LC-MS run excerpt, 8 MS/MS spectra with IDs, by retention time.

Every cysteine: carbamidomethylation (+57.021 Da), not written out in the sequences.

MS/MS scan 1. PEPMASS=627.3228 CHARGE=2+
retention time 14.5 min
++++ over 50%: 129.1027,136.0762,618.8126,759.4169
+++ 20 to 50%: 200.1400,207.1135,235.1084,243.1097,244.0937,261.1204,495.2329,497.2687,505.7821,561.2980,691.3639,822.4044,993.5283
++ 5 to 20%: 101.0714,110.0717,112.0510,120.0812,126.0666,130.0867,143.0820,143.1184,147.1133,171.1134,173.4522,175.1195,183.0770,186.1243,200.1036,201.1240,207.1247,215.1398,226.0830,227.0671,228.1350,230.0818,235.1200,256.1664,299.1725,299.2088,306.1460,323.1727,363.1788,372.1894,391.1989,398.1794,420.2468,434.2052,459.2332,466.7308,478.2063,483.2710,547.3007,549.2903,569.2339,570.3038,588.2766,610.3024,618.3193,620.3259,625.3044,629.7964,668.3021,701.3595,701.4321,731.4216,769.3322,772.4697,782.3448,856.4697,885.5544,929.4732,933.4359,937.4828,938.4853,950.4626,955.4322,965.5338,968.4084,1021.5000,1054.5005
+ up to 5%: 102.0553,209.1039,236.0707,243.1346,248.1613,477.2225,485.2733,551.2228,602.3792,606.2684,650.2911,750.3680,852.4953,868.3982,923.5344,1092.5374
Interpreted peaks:
261.1204,y2+ +QN
398.1794,y3+ +H
495.2329,y4+ +P
759.4169,b6+
856.4697,b7+ +P
993.5283,b8+ +H
497.2687,b8++
561.2980,b9++ +Q
243.1097,y2-H2O+
244.0937,y2-NH3+
477.2225,y4-H2O+
478.2063,y4-NH3+
606.2684,y5-H2O+
466.7308,y8-H2O++
731.4216,a6+
965.5338,a8+
618.3193,p-H2O++
618.8126,p-NH3++
363.1788,int(PHQ)
101.0714,immonium Q
102.0553,immonium E
110.0717,immonium H
120.0812,immonium F
Proposed peptides: {"RFINVEPHQN": "99%"}
Precursor mass error: -0.2 ppm; Bond coverage: 4 of 9; Order not shown by the fragments: R1-E6

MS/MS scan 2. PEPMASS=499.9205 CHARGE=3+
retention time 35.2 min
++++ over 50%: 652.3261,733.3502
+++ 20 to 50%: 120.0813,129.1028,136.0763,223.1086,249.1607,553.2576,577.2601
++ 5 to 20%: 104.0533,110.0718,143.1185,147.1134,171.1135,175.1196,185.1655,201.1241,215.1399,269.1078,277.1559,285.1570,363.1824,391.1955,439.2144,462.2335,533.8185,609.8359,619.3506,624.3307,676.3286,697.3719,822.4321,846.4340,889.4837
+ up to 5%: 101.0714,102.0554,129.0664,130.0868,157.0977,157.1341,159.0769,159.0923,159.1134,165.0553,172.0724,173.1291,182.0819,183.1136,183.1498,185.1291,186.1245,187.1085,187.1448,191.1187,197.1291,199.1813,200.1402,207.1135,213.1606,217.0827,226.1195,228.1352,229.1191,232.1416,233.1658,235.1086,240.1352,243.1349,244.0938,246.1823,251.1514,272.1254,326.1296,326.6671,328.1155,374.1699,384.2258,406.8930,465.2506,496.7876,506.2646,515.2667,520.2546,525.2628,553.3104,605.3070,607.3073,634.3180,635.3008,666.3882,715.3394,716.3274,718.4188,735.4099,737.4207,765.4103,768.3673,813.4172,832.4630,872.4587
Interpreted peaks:
175.1196,y1+ +R
391.1955,y3+ +SE
462.2335,y4+ +A
577.2601,y5+ +D
676.3286,y6+ +V
733.3502,y7+ +G
846.4340,y8+ +I
269.1078,b2+ +HM
326.1296,b3+ +G
439.2144,b4+ +L
553.2576,b5+ +N
652.3261,b6+ +V
326.6671,b6++
765.4103,b7+ +I
822.4321,b8+ +G
374.1699,y3-NH3+
223.1086,y4-NH3++
715.3394,y7-H2O+
716.3274,y7-NH3+
634.3180,b6-H2O+
635.3008,b6-NH3+
525.2628,a5+
624.3307,a6+
737.4207,a7+
129.1028,int(GV-CO)
143.1185,int(GL-CO)
157.0977,int(GV)
159.0769,int(AS)
171.1135,int(GL)
185.1655,int(VI-CO)
200.1402,int(LN-CO)
213.1606,int(VI)
217.0827,int(SE)
228.1352,int(LN)
272.1254,int(GVD)
285.1570,int(GLN)
384.2258,int(GLNV)
102.0554,immonium E
104.0533,immonium M
110.0718,immonium H
Proposed peptides: {"HMGLNVIGVDASER": "99%"}
Precursor mass error: -0.6 ppm; Bond coverage: 11 of 13; Order not shown by the fragments: H1-M2, S12-E13

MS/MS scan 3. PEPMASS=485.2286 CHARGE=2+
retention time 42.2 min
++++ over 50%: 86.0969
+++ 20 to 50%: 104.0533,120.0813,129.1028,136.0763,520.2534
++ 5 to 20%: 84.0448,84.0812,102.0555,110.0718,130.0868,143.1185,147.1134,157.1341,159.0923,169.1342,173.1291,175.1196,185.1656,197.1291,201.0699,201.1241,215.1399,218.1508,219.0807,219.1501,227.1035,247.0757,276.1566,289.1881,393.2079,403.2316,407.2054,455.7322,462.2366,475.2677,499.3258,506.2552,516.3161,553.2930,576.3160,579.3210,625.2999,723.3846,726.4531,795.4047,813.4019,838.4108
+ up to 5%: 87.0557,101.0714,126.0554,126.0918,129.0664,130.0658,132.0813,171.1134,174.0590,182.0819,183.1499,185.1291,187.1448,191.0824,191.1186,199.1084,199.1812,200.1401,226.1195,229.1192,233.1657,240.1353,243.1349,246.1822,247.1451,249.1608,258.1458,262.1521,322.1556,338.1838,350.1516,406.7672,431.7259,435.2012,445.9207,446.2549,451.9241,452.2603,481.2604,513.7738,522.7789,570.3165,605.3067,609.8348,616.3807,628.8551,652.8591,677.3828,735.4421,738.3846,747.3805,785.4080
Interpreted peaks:
147.1134,y1+ +K
218.1508,y2+ +A
289.1881,y3+ +A
475.2677,y4+ +W
576.3160,y5+ +T
723.3846,y6+ +F
838.4108,y7+ +D
247.0757,b2+ +MD
129.1028,y1-H2O+
130.0868,y1-NH3+
200.1401,y2-H2O+
201.1241,y2-NH3+
219.0807,a2+
435.2012,int(FTW)
84.0812,immonium K-NH3
104.0533,immonium M
120.0813,immonium F
159.0923,immonium W
Proposed peptides: {"MDFTWAAK": "99%"}
Precursor mass error: +0.1 ppm; Bond coverage: 7 of 7; Order not shown by the fragments: none

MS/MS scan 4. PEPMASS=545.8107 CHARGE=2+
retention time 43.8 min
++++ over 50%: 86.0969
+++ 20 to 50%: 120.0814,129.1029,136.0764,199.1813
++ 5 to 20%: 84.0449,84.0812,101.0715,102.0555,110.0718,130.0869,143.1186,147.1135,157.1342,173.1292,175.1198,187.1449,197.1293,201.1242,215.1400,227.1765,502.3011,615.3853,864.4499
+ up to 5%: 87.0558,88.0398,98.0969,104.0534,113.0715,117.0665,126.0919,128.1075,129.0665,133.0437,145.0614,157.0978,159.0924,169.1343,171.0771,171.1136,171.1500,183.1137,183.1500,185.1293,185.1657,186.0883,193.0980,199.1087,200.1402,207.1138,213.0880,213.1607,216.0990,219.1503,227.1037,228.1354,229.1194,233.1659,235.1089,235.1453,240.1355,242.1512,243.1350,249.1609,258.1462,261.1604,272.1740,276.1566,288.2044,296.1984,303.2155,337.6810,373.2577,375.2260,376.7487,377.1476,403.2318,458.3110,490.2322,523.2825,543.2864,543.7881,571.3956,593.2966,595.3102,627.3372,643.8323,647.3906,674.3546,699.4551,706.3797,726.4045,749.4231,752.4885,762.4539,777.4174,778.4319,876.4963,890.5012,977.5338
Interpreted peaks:
147.1135,y1+ +K
276.1566,y2+ +E
375.2260,y3+ +V
749.4231,y6+ +NFI
864.4499,y7+ +D
977.5338,y8+ +I
227.1765,b2+ +LI
129.1029,y1-H2O+
130.0869,y1-NH3+
258.1462,y2-H2O+
199.1813,a2+
377.1476,int(DNF)
490.2322,int(IDNF)
84.0449,immonium E-H2O
84.0812,immonium K-NH3
86.0969,immonium L/I
87.0558,immonium N
88.0398,immonium D
102.0555,immonium E
120.0814,immonium F
Proposed peptides: {"LIDNFIVEK": "99%"}
Precursor mass error: -0.2 ppm; Bond coverage: 6 of 8; Order not shown by the fragments: N4-I6

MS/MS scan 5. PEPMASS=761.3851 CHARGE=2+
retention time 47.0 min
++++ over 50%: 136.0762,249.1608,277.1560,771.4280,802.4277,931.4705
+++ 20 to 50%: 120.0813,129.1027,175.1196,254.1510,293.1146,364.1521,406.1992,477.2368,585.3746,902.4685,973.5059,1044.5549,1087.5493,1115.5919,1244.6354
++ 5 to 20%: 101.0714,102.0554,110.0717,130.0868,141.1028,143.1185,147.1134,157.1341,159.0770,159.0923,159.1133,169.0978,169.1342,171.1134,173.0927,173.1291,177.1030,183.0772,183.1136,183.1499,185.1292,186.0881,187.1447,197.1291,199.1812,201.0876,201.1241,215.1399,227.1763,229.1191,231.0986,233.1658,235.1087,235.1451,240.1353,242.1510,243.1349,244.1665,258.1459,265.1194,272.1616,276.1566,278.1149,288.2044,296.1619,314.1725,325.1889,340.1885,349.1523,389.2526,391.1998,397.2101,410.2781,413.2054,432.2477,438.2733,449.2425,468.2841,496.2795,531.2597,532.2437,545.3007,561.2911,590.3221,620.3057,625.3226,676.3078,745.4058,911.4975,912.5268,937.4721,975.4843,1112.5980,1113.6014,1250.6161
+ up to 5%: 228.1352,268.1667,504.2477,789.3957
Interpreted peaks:
147.1134,y1+ +K
276.1566,y2+ +E
432.2477,y4+ +GV
561.2911,y5+ +E
771.4280,y7+ +PI
902.4685,y8+ +M
973.5059,y9+ +A
1087.5493,y10+ +N
1250.6161,y11+ +Y
159.0770,b2+ +AS
272.1616,b3+ +I
620.3057,b6+ +YNA
129.1027,y1-H2O+
130.0868,y1-NH3+
258.1459,y2-H2O+
254.1510,b3-H2O+
531.2597,b5-H2O+
532.2437,b5-NH3+
244.1665,a3+
340.1885,int(PIE)
349.1523,int(YNA)
391.1998,int(IYN)
397.2101,int(PIEG)
496.2795,int(PIEGV)
625.3226,int(PIEGVE)
102.0554,immonium E
136.0762,immonium Y
Proposed peptides: {"ASIYNAMPIEGVEK": "99%"}
Precursor mass error: +0.8 ppm; Bond coverage: 10 of 13; Order not shown by the fragments: A1-S2, P8-I9, G11-V12
Apparently also in the isolation window: LYEALEGCPVTIR/2 at m/z 760.89, with y1+ 175.1196, b2+ 277.1560, y2+ 288.2044, y3+ 389.2526, b3+ 406.1992, b4+ 477.2368, y5+ 585.3746, b5+ 590.3221, y6+ 745.4058, y7+ 802.4277, y8+ 931.4705, y9+ 1044.5549, y10+ 1115.5919, y11+ 1244.6354

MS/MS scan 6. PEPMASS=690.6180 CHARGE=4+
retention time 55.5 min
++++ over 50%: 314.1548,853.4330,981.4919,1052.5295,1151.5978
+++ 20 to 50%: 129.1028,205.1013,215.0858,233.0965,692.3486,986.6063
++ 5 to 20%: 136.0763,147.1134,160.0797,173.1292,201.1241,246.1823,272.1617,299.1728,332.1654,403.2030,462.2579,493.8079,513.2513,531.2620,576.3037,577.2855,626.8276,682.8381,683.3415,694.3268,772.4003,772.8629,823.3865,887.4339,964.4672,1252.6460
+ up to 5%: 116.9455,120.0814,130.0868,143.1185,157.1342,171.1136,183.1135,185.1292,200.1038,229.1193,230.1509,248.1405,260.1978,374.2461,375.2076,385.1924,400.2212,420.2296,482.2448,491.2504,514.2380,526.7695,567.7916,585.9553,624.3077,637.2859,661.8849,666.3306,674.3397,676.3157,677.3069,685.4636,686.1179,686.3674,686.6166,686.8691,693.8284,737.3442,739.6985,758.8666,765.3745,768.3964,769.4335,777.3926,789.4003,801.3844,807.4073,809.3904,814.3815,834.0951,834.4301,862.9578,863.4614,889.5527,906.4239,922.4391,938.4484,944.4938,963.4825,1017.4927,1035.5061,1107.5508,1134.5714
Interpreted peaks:
147.1134,y1+ +K
260.1978,y2+ +L
685.4636,y7+
889.5527,y9+ +GF
986.6063,y10+ +P
493.8079,y10++
637.2859,b11++
693.8284,b12++ +L
737.3442,b13++ +S
772.8629,b14++ +A
823.3865,b15++ +T
887.4339,b16++ +K
624.3077,b17+++ +P
964.4672,b18++ +G
739.6985,b21+++ +FAA
777.3926,b22+++ +I
834.0951,b24+++ +VA
129.1028,y1-H2O+
130.0868,y1-NH3+
814.3815,b15-H2O++
686.1179,p-H2O++++
686.3674,p-NH3++++
120.0814,immonium F
686.6166,p-NH3++++ isotope
686.8691,p-NH3++++ 2nd isotope
834.4301,b24+++ isotope
Proposed peptides: {"REDREAAEGCVLSATKPGFAAIVALK": "99%"}
Precursor mass error: -0.3 ppm; Bond coverage: 13 of 25; Order not shown by the fragments: R1-V11, V23-A24

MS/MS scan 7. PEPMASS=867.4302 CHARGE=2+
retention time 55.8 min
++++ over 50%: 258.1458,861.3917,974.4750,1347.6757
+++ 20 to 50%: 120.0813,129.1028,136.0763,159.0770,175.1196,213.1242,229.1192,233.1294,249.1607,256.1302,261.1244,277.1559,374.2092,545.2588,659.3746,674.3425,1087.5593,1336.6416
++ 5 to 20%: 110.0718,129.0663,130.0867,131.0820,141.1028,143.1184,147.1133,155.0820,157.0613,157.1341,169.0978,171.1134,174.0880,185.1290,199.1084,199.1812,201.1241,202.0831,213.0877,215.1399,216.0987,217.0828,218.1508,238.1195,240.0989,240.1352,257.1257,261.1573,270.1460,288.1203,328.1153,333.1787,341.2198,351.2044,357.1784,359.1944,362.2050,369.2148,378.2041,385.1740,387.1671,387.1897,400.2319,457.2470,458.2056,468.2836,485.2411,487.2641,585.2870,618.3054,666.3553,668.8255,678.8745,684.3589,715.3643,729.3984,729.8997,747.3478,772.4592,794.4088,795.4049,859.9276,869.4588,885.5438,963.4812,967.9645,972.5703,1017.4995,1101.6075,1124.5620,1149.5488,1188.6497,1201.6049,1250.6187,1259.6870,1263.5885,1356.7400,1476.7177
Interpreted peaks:
175.1196,y1+ +R
400.2319,y4+ +GPA
487.2641,y5+ +S
618.3054,y6+ +M
747.3478,y7+ +E
861.3917,y8+ +N
974.4750,y9+ +L
1087.5593,y10+ +I
1250.6187,y11+ +Y
1347.6757,y12+ +P
674.3425,y12++
1476.7177,y13+ +E
159.0770,b2+ +SA
258.1458,b3+ +V
387.1897,b4+ +E
240.1352,b3-H2O+
131.0820,a2+
359.1944,a4+
341.2198,int(ILN)
357.1784,int(LNE)
374.2092,int(PYI)
136.0763,immonium Y
Proposed peptides: {"SAVEPYILNEMSGPAR": "99%"}
Precursor mass error: +0.2 ppm; Bond coverage: 12 of 15; Order not shown by the fragments: S1-A2, G13-A15
Apparently also in the isolation window: YITPASESILPSITNK/2 at m/z 867.47, with y1+ 147.1133, y2+ 261.1573, b2+ 277.1559, y3+ 362.2050, b3+ 378.2041, y6+ 659.3746, y7+ 772.4592, y8+ 885.5438, y9+ 972.5703, y11+ 1188.6497, y12+ 1259.6870, y13+ 1356.7400

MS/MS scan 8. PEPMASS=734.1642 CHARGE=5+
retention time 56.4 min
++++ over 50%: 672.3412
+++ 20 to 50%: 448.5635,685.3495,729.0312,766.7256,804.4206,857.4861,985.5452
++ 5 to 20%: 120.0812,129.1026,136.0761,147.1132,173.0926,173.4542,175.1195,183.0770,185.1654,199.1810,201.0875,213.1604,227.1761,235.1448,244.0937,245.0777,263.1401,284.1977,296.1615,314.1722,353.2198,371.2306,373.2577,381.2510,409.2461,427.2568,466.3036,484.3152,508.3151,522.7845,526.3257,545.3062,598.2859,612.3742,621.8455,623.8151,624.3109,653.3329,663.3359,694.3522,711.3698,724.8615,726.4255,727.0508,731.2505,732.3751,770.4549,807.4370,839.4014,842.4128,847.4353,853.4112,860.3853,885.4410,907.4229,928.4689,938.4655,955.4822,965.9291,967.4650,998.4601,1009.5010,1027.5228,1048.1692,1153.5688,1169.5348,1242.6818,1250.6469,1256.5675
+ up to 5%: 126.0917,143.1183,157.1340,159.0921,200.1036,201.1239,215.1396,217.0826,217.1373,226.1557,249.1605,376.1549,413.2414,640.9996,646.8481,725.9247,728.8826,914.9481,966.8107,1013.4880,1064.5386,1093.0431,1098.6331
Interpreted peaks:
175.1195,y1+ +R
373.2577,y3+ +VV
545.3062,y5+ +GD
522.7845,y9++
623.8151,y11++ +SD
672.3412,y12++ +P
448.5635,y12+++
728.8826,y13++ +I
914.9481,y16++ +DEQ
1027.5228,y18++ +PK
685.3495,y18+++
1093.0431,y19++ +M
729.0312,y19+++
766.7256,y20+++ +I
804.4206,y21+++ +L
847.4353,y22+++ +E
885.4410,y23+++ +N
1009.5010,y26+++ +EDQ
201.0875,b2+ +EA
314.1722,b3+ +L
427.2568,b4+ +L
526.3257,b5+ +V
1013.4880,b9+
1256.5675,b11+ +NE
663.3359,y12-H2O++
183.0770,b2-H2O+
296.1615,b3-H2O+
409.2461,b4-H2O+
508.3151,b5-H2O+
1153.5688,b20-H2O++
173.0926,a2+
185.1654,int(LV-CO)
199.1810,int(LL-CO)
213.1604,int(LV)
217.0826,int(DE-CO)
226.1557,int(PK)
227.1761,int(LL)
244.0937,int(DQ)
245.0777,int(DE)
598.2859,int(PKDEQ)
711.3698,int(PKDEQI)
120.0812,immonium F
Proposed peptides: {"EALLVDEDQNELIMPKDEQIPSDSFHKGDVVR": "99%"}
Precursor mass error: -1.0 ppm; Bond coverage: 19 of 31; Order not shown by the fragments: E1-A2, E7-Q9, P15-K16, D17-Q19, S22-D23, S24-K27, G28-D29

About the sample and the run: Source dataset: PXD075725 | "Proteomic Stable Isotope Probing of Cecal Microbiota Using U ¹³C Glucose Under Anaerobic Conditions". Proteins extracted from anaerobic cultures, FASP trypsin digestion (30 kDa filters), desalted; 1 µg peptides on XSelect CSH C18 nanoLC, 90 min gradient, Orbitrap Fusion DDA, HCD MS2 at 30,000 resolution, 5 m/z isolation window. The sample: organism: mouse cecal microbiota; treatment: 100% U-13C glucose labelling; medium: deoxygenated M9 medium with 0.3 g/L sodium thioglycolate; setting: anaerobic incubation. Proteins were cut into peptides with trypsin. Spectra from Orbitrap Fusion Lumos, fragmentation method HCD.